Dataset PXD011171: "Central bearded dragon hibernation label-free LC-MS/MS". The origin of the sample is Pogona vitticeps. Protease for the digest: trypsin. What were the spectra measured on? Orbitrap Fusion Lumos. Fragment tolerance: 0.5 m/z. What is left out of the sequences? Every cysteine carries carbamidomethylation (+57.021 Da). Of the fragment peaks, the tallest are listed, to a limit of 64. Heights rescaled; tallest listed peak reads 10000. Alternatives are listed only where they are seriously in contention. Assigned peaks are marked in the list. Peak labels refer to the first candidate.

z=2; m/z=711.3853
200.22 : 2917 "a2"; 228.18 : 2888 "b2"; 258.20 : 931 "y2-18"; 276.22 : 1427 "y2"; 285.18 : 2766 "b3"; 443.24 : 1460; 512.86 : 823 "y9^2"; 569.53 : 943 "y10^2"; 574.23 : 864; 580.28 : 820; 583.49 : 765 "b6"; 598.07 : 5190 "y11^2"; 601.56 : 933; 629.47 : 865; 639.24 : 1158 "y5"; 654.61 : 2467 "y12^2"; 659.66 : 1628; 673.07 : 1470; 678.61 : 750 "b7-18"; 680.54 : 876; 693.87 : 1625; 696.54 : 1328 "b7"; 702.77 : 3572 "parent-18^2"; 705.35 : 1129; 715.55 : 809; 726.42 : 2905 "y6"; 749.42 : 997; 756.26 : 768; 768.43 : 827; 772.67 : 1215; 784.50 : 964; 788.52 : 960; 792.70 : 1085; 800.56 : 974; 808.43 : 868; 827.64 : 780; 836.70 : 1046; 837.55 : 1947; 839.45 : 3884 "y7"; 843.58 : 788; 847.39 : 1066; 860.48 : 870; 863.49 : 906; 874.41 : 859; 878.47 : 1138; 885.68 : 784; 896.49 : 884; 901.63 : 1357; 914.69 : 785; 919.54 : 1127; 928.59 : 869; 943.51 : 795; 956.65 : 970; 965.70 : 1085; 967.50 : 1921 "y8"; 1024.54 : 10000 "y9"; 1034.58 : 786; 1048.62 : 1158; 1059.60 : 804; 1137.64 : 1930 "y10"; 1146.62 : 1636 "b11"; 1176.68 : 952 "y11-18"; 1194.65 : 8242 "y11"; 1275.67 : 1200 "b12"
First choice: NLGIGKISSFEEK (confidence 99%)
Formula: C63H104N16O21
Mass error: -0.1 ppm
Matched intensity: 59%
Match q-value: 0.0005
Measured neutral mass: 1420.756 Da
Residues the ladder does not order: S9-E11